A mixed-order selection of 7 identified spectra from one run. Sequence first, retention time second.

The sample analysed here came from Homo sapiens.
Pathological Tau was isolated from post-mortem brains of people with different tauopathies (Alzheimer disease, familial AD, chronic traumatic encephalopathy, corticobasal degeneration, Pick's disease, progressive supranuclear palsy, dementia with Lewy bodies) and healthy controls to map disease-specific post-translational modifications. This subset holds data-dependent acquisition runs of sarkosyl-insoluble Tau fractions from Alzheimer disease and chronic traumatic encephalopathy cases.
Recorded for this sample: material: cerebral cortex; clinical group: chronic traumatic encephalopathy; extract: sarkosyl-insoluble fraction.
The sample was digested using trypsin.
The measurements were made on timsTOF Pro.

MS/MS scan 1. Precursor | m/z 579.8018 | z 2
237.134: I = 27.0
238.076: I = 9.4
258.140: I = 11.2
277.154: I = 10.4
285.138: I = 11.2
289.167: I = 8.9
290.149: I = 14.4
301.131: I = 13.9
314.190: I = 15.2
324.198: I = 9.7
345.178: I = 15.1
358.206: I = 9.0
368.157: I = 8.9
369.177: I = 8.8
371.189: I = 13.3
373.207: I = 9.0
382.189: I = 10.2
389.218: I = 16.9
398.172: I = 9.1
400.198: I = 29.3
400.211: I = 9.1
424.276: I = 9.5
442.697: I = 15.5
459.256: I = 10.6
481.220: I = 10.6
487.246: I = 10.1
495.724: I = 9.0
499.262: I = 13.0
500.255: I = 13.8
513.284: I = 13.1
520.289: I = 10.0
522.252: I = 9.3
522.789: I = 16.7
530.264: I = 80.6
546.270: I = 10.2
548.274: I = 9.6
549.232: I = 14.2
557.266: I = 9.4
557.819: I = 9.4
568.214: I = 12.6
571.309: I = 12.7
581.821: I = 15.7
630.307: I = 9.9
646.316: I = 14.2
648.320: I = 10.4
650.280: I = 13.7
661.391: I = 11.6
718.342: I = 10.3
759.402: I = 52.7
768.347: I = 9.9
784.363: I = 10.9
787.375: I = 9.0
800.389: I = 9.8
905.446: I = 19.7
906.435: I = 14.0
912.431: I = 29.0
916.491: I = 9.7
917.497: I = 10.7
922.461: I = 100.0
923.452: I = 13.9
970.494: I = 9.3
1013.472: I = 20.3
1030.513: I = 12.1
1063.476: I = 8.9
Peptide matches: {"VHYLEQQNK": "near certain, 99%"}
Labelled peaks:
922.461 → y_7
530.264 → y_8^2
759.402 → y_6
400.198 → b_3
237.134 → b_2
905.446 → y_7-NH3
389.218 → y_3
646.316 → y_5
513.284 → b_4
499.262 → y_4-H2O
382.189 → b_3-H2O
RT: 4.9 min

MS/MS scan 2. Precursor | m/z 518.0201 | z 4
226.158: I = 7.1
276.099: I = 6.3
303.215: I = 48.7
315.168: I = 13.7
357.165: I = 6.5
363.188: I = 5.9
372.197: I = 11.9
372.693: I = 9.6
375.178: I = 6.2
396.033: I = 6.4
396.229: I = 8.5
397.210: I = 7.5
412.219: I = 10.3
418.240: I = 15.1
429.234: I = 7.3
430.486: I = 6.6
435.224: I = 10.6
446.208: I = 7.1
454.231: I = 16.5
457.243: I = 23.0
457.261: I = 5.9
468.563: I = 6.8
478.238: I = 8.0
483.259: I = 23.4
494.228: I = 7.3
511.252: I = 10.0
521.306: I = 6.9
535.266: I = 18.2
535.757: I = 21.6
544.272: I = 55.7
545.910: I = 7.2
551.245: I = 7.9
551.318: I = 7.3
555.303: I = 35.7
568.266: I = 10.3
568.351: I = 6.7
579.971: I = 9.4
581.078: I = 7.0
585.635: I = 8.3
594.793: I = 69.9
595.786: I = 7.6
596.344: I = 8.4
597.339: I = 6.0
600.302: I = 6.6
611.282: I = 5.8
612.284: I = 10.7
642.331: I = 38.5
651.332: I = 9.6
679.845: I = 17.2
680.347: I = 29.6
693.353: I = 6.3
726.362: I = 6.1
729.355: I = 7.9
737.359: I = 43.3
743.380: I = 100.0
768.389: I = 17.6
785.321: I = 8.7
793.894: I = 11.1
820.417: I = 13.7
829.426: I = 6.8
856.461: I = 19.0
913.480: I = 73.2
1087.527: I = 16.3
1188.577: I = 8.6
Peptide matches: {"SLNPALDGLTC[+71.0371]GLTSHDKR": "near certain, 99%"}
Labelled peaks:
743.380 → y_6
913.480 → y_8
594.793 → y_10^2
544.272 → y_9^2
303.215 → y_2
737.359 → y_13^2
642.331 → y_5
555.303 → y_4
483.259 → b_5
457.243 → y_8^2
535.757 → y_9-NH3^2
856.461 → y_7
535.266 → y_9-H2O^2
768.389 → b_8
679.845 → y_12^2
454.231 → int(PALDG)
1087.527 → y_9
418.240 → y_3
315.168 → b_3
820.417 → y_15-H2O^2
372.197 → y_6^2
793.894 → y_14^2
412.219 → b_4
651.332 → y_11^2
1188.577 → y_10
596.344 → b_6
585.635 → y_16^3
397.210 → int(PALD)
446.208 → int(GLTC[+71.0371])
829.426 → y_15^2
276.099 → int(TC[+71.0371])
693.353 → b_7-H2O
726.362 → y_6-NH3
363.188 → y_9^3
RT: 55.4 min

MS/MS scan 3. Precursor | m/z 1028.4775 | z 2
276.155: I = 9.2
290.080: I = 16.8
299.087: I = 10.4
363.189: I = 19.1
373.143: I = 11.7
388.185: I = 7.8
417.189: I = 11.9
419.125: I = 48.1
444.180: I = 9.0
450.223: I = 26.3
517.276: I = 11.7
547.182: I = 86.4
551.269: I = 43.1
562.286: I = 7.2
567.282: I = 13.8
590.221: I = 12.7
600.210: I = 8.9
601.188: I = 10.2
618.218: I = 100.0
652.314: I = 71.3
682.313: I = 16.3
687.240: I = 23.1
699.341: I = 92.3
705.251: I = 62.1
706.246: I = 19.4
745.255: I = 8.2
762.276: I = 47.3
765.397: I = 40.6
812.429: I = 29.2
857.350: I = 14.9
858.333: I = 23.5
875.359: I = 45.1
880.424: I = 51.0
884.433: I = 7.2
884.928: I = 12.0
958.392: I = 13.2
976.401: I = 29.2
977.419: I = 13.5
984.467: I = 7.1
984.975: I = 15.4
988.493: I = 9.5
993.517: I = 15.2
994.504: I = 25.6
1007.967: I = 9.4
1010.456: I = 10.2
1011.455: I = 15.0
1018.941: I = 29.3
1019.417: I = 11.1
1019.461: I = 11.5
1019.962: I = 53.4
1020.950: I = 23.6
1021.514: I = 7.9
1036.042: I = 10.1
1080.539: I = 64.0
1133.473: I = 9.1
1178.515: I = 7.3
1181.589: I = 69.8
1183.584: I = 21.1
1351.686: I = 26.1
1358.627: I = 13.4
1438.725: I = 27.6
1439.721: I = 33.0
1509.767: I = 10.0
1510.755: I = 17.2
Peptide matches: {"C[+71.0371]DEQASGLTSLDLTTSSEK": "near certain, 99%"}
Labelled peaks:
618.218 → b_5
547.182 → b_4
652.314 → y_6
1181.589 → y_11
1080.539 → y_10
705.251 → b_6
1019.962 → prec-NH3^2
880.424 → y_8
419.125 → b_3
762.276 → b_7
875.359 → b_8
551.269 → y_5
765.397 → y_7
1439.721 → y_14+i
976.401 → b_9
1438.725 → y_14
450.223 → y_4
1351.686 → y_13
858.333 → b_8-NH3
687.240 → b_6-H2O
363.189 → y_3
290.080 → b_2
993.517 → y_9
857.350 → b_8-H2O
958.392 → b_9-H2O
590.221 → a_5
1019.461 → prec-H2O^2
601.188 → b_5-NH3
1509.767 → y_15
276.155 → y_2
600.210 → b_5-H2O
745.255 → b_7-NH3
RT: 56.1 min

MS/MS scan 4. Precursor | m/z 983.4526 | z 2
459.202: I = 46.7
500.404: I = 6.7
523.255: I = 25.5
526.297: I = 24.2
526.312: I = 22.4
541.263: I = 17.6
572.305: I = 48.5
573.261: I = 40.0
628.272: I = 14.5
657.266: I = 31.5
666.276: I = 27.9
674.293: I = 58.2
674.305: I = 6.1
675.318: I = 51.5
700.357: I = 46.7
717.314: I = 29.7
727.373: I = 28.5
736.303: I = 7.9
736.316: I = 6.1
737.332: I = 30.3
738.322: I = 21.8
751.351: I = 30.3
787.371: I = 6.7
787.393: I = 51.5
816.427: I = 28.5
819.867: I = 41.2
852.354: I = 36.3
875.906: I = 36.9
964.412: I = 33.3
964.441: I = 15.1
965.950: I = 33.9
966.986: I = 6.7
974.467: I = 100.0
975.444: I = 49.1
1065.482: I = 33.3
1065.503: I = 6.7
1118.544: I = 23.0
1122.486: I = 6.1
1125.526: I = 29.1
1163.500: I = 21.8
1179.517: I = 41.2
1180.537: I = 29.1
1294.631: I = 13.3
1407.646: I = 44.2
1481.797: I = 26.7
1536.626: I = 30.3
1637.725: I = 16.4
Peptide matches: {"SQLTEDLGGTLDYC[+71.0371]HSR": "near certain, 99%"}
Labelled peaks:
787.393 → b_7
1407.646 → y_12
1179.517 → y_10
573.261 → y_4
875.906 → y_15^2
1065.482 → y_8
657.266 → b_6-NH3
541.263 → b_5-H2O
1637.725 → y_14
964.441 → y_7
674.305 → b_6
736.316 → y_5
1122.486 → y_9
RT: 53.7 min

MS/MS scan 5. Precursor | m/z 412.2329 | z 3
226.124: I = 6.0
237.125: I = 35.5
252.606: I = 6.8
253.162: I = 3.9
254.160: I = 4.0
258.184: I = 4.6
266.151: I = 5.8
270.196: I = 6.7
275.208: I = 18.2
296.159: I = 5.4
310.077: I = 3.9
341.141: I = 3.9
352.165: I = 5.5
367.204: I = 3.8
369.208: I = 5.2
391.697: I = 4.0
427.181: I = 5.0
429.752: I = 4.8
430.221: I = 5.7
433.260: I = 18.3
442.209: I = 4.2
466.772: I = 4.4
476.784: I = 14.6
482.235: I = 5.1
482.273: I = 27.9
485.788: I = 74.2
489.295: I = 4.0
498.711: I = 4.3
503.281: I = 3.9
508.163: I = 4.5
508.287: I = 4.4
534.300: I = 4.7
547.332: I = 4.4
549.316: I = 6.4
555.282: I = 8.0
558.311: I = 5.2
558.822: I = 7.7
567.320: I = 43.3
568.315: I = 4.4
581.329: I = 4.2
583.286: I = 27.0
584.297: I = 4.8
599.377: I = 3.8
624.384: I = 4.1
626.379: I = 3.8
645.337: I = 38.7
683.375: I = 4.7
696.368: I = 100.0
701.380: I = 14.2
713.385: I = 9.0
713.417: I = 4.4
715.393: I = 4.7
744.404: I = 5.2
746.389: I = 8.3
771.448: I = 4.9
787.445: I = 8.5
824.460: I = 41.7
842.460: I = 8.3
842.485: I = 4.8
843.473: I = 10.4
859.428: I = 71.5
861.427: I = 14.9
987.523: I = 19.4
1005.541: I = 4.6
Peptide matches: {"TYLRPDVDKK": "near certain, 99%"}
Labelled peaks:
485.788 → y_8^2
567.320 → y_9^2
237.125 → a_2
482.273 → int(LRPD)
275.208 → y_2
476.784 → y_8-H2O^2
701.380 → y_6
746.389 → b_6
555.282 → int(PDVDK)
558.311 → y_9-H2O^2
427.181 → int(PDVD)
534.300 → b_4
683.375 → y_6-H2O
258.184 → y_2-NH3
489.295 → y_4
RT: 13.4 min

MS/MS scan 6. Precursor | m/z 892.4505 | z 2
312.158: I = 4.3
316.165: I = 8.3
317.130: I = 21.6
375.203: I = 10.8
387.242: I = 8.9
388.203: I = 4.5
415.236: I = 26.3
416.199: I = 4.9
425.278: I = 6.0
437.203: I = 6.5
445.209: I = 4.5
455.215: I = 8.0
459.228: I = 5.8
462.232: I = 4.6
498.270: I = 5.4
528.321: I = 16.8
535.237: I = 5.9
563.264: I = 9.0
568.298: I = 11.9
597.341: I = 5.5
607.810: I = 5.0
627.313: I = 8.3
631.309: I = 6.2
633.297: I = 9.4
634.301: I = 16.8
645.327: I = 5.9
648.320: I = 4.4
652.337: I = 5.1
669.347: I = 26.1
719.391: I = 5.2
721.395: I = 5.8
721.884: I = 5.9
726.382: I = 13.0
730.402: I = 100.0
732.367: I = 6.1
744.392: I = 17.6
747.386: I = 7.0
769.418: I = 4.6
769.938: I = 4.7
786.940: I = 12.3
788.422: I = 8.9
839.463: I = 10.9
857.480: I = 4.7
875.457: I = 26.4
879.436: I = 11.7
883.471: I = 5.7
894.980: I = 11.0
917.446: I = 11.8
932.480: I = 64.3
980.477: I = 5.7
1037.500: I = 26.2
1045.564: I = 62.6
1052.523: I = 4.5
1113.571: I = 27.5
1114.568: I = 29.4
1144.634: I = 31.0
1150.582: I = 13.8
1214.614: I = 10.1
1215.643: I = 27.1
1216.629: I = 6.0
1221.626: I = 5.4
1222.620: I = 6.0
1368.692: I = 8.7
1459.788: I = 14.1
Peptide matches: {"C[+71.0371]AAVFALGTFVGNSAER": "near certain, 99%"}
Labelled peaks:
1037.500 → y_10
317.130 → b_3
634.301 → b_6
1150.582 → y_11
879.436 → y_8
375.203 → y_3
633.297 → y_6
563.264 → b_5
1368.692 → y_13
747.386 → b_7
732.367 → y_7
1222.620 → y_12+i
980.477 → y_9
1221.626 → y_12
719.391 → a_7
416.199 → b_4
462.232 → y_4
1052.523 → b_10
388.203 → a_4
445.209 → y_4-NH3
Probably mixed in: EDPLLTPVPASENPFR/2 at m/z 891.45, with b_4 455.215, b_5 568.298, b_6 669.347, y_8 917.446, y_10 1113.571, y_11 1214.614
RT: 77.8 min

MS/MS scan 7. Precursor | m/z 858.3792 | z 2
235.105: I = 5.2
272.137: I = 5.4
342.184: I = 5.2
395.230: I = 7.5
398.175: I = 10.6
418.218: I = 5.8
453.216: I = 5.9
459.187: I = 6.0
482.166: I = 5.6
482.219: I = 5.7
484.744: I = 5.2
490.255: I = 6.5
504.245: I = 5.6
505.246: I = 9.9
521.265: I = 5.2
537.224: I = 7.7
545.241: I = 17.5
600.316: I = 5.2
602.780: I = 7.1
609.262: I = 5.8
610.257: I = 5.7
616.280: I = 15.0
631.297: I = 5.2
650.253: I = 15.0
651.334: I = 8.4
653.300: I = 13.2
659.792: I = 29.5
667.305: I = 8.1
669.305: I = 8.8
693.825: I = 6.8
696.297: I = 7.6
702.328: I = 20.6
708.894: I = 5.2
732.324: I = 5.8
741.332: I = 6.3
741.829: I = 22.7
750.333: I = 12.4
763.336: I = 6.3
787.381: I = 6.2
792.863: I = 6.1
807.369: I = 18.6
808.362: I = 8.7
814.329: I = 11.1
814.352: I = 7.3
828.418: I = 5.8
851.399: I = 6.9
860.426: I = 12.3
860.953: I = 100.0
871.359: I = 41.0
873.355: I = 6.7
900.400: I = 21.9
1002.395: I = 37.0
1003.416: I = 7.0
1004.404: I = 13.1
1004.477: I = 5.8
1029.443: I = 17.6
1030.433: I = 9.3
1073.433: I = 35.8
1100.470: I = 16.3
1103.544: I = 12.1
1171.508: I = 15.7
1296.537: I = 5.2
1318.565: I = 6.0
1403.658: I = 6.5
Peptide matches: {"SFYFAAEHLDDMNR": "near certain, 99%"}
Labelled peaks:
659.792 → y_11^2
900.400 → y_7
1029.443 → y_8
545.241 → b_4
1100.470 → y_9
1171.508 → y_10
650.253 → y_5
616.280 → b_5
398.175 → b_3
669.305 → b_6-H2O
741.332 → y_12^2
763.336 → y_6
1318.565 → y_11
732.324 → y_12-H2O^2
272.137 → y_2-NH3
1296.537 → b_11
235.105 → b_2
Probably mixed in: VTYLVHNFEEGGGVAM[+15.9949]GMYNQDK/3 at m/z 859.06, with y_5 667.305, y_8 1002.395, y_9 1073.433, b_9 1103.544, b_13 1403.658
RT: 60.4 min